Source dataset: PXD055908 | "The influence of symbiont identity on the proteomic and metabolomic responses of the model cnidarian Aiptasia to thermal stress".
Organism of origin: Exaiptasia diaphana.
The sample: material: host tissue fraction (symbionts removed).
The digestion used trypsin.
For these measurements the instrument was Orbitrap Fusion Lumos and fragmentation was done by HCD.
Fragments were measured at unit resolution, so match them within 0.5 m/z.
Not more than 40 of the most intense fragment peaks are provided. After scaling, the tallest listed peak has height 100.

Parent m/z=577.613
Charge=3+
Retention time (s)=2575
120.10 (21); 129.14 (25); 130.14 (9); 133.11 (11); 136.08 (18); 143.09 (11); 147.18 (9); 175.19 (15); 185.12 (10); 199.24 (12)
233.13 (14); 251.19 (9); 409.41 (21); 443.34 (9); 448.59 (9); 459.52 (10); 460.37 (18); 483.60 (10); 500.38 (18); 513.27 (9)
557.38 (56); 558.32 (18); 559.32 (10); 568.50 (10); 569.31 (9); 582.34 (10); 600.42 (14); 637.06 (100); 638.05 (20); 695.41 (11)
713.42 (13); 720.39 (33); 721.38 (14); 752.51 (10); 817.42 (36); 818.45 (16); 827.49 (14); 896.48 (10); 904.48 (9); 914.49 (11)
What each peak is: y1 (175.19), y5 (443.34), y6 (500.38), y7 (557.38), y8 (720.39), y9 (817.42), y9 2+ (409.41), y10 (904.48), b2 (251.19), b4 (513.27), b5 (600.42), b6 (713.42), b7 (827.49), b8 (914.49), b5-H2O (582.34), b6-H2O (695.41), b8-H2O (896.48), imm(F) (120.10), imm(Y) (136.08), y7 isotope (558.32), y8 isotope (721.38), y9 isotope (818.45)
Sequences that fit:
1) HIDFSLNSPYGGGGPGR, probability 99%
Formula: C76H111N23O24
Theoretical neutral mass: 1729.8172 Da
Matched intensity: 56%
Bond coverage: 11 of 16
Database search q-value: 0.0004
Residues whose order the peaks leave open: H1-I2, D3-F4, G13-G16